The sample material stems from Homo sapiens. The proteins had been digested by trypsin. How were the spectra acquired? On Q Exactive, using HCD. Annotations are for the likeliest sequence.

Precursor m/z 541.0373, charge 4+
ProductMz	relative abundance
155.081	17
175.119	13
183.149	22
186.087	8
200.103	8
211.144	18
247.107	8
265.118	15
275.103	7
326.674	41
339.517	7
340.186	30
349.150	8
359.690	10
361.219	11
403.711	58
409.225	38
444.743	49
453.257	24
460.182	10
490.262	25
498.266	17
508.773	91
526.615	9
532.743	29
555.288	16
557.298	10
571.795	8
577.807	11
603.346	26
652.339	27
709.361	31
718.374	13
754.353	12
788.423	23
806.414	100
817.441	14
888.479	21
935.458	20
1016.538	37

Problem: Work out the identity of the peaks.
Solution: 175.119: y1+, 498.266: y4+, 555.288: y5+, 652.339: y6+, 326.674: y6++, 709.361: y7+, 806.414: y8+, 403.711: y8++, 935.458: y9+, 718.374: b8+, 359.690: b8++, 817.441: b9+, 409.225: b9++, 888.479: b10+, 444.743: b10++, 1016.538: b11+, 508.773: b11++, 339.517: b11+++, 557.298: b12++, 155.081: int PG, 183.149: int PL-CO, 200.103: int AQ, 211.144: int PL, 340.186: int PLE

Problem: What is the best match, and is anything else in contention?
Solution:
1. GHGRPAAAVAQPLEPGPGPPER	confident, 99%

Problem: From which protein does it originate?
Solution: BTB/POZ domain-containing protein KCTD2 (KCTD2, Q14681), residues 43 to 64.

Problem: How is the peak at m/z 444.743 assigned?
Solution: The ion observed at m/z 444.743 is b10++. It represents the first 10 residues (GHGRPAAAVA), charge 2+.